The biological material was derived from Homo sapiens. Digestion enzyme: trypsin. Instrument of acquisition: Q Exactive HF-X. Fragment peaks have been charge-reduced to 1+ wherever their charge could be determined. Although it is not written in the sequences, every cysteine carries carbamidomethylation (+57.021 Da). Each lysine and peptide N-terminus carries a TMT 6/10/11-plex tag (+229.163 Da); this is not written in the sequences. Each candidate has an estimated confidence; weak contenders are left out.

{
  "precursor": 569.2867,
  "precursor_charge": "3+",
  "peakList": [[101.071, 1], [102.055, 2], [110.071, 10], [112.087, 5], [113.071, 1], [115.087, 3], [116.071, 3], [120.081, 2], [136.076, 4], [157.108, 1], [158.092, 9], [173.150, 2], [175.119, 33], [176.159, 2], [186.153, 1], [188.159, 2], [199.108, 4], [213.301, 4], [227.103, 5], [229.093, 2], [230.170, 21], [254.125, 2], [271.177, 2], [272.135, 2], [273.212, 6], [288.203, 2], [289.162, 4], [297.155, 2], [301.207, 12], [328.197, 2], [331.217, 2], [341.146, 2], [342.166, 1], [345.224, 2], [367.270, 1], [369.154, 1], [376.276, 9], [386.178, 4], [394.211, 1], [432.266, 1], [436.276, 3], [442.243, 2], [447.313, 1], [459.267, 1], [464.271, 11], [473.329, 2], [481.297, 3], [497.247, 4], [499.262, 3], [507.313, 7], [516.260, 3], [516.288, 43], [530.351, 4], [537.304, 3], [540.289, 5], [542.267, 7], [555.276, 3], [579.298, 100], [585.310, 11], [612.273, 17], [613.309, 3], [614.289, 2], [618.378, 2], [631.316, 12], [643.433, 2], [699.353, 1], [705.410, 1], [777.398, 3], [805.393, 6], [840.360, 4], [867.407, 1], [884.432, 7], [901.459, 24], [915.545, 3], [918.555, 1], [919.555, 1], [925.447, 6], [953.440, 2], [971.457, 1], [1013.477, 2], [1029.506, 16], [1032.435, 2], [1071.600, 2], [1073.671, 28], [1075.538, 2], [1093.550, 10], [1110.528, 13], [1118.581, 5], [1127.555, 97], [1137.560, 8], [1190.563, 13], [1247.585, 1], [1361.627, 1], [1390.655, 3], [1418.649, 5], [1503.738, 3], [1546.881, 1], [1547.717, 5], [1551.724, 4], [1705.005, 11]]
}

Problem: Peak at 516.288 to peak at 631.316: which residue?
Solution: The gap equals 115.028 and corresponds to asparagine (N) with deamidation, which has a residue mass of 115.027.

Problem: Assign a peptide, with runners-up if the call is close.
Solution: AYDPENRN(deam)GNGLR, probability 0.99

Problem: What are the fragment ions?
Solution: 579.298 -> b3, 1127.555 -> y10, 516.288 -> y5, 175.119 -> y1, 901.459 -> y8, 230.170 -> intact tag, 612.273 -> int. PENRN(deam), 1190.563 -> b8, 1110.528 -> y10-NH3, 631.316 -> y6, 301.207 -> b1, 464.271 -> b2, 158.092 -> y1-NH3, 884.432 -> y8-NH3, 805.393 -> b5, 273.212 -> a1, 1418.649 -> b11, 227.103 -> int. PE, 112.087 -> imm(R-NH3), 497.247 -> int. PENR, 199.108 -> int. PE-CO, 386.178 -> int. NRN(deam), 136.076 -> imm(Y), 499.262 -> y5-NH3, 555.276 -> y10-H2O²⁺, 1390.655 -> a11, 436.276 -> a2, 777.398 -> a5, 1013.477 -> y9-NH3, 614.289 -> y6-NH3, 1075.538 -> b7, 328.197 -> y3-NH3, 272.135 -> int. RN(deam), 229.093 -> int. GNG, 442.243 -> y4-NH3, 341.146 -> int. PEN, 102.055 -> imm(E), 288.203 -> y2, 271.177 -> y2-NH3, 345.224 -> y3, 1361.627 -> b10, 394.211 -> y7²⁺, 157.108 -> y1-H2O, 1247.585 -> b9, 459.267 -> y4

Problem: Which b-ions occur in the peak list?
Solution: b1, b2, b3, b5, b7, b8, b9, b10 and b11.

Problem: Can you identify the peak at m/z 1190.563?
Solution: Assignment for m/z 1190.563: b8, i.e. the first 8 residues (AYDPENRN), charge 1+.